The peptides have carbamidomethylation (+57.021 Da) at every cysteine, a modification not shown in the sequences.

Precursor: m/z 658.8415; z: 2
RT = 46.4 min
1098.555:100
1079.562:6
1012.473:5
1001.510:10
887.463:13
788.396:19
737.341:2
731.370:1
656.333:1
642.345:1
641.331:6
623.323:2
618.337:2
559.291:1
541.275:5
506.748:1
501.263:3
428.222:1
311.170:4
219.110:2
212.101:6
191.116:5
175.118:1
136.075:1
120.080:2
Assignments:
175.118: y1
641.331: y5
788.396: y6
887.463: y7
1001.510: y8
501.263: y8^2
1098.555: y9
623.323: y10^2
219.110: b2
541.275: y9-NH3^2
191.116: a2
212.101: int(PN)
311.170: int(PNV)
120.080: imm(F)
Leading candidate: AFPNVFTHVER
Confidence: 99%
Not ruled out: -
PTMs: none
Elemental formula: C61H89N17O16
Calculated mass: 1315.6673 Da
Error: +0.9 ppm
Explained intensity: 89%
Bonds covered: 7 of 10
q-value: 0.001
Source protein: Protein held out wings (how, O01367)
Protein's organism: Drosophila melanogaster
Observed mass: 1315.668 Da
Peptide ends: one end was not made by the enzyme

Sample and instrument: The specimen is from Drosophila melanogaster. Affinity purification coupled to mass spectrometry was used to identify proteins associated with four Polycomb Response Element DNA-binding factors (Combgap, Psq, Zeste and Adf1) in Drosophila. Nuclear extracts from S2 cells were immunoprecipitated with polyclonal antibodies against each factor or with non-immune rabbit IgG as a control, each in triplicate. Recorded for this sample: strain: S2 cells; material: nuclear extract; extract: immunoprecipitation eluate. For digestion, trypsin was used. Spectra from Orbitrap Fusion Lumos.